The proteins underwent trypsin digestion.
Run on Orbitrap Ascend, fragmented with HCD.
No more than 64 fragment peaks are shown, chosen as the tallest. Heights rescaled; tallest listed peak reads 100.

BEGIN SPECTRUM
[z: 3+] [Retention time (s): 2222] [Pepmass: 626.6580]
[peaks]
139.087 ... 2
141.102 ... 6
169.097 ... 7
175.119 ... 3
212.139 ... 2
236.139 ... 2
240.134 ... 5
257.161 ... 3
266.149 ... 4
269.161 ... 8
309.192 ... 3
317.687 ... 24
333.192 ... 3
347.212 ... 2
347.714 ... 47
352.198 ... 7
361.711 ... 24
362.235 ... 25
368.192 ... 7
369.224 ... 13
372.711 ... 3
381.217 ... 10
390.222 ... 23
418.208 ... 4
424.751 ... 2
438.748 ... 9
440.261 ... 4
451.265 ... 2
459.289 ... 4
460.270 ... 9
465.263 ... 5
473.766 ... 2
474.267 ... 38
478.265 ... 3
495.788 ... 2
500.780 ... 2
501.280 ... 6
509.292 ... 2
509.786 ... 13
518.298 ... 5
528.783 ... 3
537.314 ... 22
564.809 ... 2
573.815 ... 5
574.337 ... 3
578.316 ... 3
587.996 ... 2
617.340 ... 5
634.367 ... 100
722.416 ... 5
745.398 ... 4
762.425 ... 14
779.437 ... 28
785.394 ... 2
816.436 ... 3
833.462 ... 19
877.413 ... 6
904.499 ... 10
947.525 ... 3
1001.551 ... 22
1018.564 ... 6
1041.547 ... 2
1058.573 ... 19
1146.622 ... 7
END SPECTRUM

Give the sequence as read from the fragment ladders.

The neutral mass of the precursor (m/z 626.6580, 3+) is 1876.952 Da.

y ladder (C-terminus first), start = water + proton (19.018):
y1 175.119: +156.101 = R
y3 369.224: +194.105 = maybe P + P
y4 440.261: +71.037 = A
y5 537.314: +97.053 = P
y6 634.367: +97.053 = P
y7 762.425: +128.058 = Q
y8 833.462: +71.037 = A
y9 904.499: +71.037 = A
y10 1001.551: +97.052 = P
y11 1058.573: +57.022 = G
Remaining mass between the last y ion and MH+: 819.39 = a stretch of undetermined residues

b ladder (N-terminus first), start = proton (1.007):
b1 362.235: +361.228 = G with the terminal +304.21
b2 459.289: +97.054 = P
b? 877.413: +418.124 = a stretch of undetermined residues

The complement of y 1058.573 lies 361.10 from b 459.289: a stretch of undetermined residues

Together the steps give [TMTpro]-GP(361.10 Da)GPAAQPPA(194.105 Da)R, with each open stretch written as its mass.

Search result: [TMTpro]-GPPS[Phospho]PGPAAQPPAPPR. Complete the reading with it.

Gap 361.10 -> PS[Phospho]P (361.104)
Gap 194.105 -> PP (194.106)
The whole peptide comes to 1876.952 Da, against 1876.952 measured.

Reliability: 0.99
Peaks accounted for: {"141.102": "int. PA-CO", "169.097": "int. PA", "175.119": "y1", "240.134": "int. PAA", "266.149": "int. PPA", "269.161": "y5(2+)", "317.687": "y6(2+)", "352.198": "y3-NH3", "362.235": "b1", "368.192": "int. PAAQ", "369.224": "y3", "440.261": "y4", "459.289": "b2", "501.280": "y10(2+)", "537.314": "y5", "578.316": "y12(2+)", "617.340": "y6-NH3", "634.367": "y6", "722.416": "b5-H3PO4", "745.398": "y7-NH3", "762.425": "y7", "779.437": "b6-H3PO4", "816.436": "y8-NH3", "833.462": "y8", "877.413": "b6", "904.499": "y9", "947.525": "b8-H3PO4", "1001.551": "y10", "1018.564": "b9-H3PO4", "1041.547": "y11-NH3", "1058.573": "y11", "1146.622": "b10-H3PO4"}